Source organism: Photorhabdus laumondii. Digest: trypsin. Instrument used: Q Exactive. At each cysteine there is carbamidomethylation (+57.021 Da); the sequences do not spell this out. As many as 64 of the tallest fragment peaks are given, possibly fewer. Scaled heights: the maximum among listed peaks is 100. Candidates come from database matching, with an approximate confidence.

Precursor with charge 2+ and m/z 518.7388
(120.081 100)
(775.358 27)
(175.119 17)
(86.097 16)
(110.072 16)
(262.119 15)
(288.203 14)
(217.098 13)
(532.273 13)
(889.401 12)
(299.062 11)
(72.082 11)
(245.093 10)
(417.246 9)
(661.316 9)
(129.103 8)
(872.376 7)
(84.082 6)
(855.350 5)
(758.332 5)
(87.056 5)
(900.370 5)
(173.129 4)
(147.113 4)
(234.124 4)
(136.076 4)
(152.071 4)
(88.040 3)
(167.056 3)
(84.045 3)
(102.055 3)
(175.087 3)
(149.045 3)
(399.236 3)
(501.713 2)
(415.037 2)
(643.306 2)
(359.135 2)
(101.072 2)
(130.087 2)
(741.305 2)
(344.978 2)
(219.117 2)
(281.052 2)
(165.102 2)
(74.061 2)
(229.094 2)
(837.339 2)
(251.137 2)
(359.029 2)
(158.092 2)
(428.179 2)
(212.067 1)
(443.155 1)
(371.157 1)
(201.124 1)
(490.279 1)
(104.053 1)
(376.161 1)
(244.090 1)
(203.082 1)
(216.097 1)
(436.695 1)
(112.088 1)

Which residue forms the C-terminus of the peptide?
R, that is, arginine.

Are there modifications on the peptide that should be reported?
No, none.

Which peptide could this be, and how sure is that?
FNNEDEIR
Match probability: 0.99

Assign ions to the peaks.
84.045 [E-H2O immonium], 86.097 [L/I immonium], 87.056 [N immonium], 88.040 [D immonium], 102.055 [E immonium], 112.088 [R-NH3 immonium], 120.081 [F immonium], 158.092 [y1-NH3], 175.119 [y1], 216.097 [int NE-CO], 229.094 [int NN], 234.124 [a2], 244.090 [int NE], 245.093 [b2-NH3], 262.119 [b2], 288.203 [y2], 359.135 [b3-NH3], 376.161 [b3], 399.236 [y3-H2O], 417.246 [y3], 436.695 [y7-NH3^2+], 532.273 [y4], 643.306 [y5-H2O], 661.316 [y5], 758.332 [y6-NH3], 775.358 [y6], 872.376 [y7-NH3], 889.401 [y7]